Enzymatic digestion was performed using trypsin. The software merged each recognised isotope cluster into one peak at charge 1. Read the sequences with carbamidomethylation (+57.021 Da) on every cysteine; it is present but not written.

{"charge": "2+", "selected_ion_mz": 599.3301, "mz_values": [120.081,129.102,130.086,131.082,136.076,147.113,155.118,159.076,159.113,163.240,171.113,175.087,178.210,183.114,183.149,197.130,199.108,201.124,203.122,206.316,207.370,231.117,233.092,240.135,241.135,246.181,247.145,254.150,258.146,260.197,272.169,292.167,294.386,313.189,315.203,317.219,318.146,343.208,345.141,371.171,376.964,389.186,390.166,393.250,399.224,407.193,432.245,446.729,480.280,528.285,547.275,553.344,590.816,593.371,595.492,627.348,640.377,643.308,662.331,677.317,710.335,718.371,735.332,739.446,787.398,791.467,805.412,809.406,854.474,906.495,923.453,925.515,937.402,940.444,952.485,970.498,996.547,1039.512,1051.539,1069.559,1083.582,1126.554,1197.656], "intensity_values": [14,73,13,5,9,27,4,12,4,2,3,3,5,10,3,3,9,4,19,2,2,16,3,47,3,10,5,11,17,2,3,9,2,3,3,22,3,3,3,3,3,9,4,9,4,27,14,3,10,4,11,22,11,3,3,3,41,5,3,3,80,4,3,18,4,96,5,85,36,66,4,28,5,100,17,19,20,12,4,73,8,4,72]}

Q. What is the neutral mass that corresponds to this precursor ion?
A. Evaluating 2 × (m/z − 1.00728) gives 1196.646 Da.

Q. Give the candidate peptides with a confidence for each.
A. KYDPTLSFVK
Probability correct: 99%

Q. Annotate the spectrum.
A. 147.113 [y_1]; 246.181 [y_2]; 393.250 [y_3]; 480.280 [y_4]; 593.371 [y_5]; 791.467 [y_7]; 906.495 [y_8]; 1069.559 [y_9]; 292.167 [b_2]; 407.193 [b_3]; 718.371 [b_6]; 805.412 [b_7]; 952.485 [b_8]; 1051.539 [b_9]; 129.102 [y_1-H2O]; 130.086 [y_1-NH3]; 389.186 [b_3-H2O]; 390.166 [b_3-NH3]; 787.398 [b_7-H2O]; 590.816 [prec-NH3^2+]; 1197.656 [prec]; 399.224 [internal PTLS]; 120.081 [immonium F]; 136.076 [immonium Y]

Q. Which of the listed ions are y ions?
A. y1, y2, y3, y4, y5, y7, y8 and y9.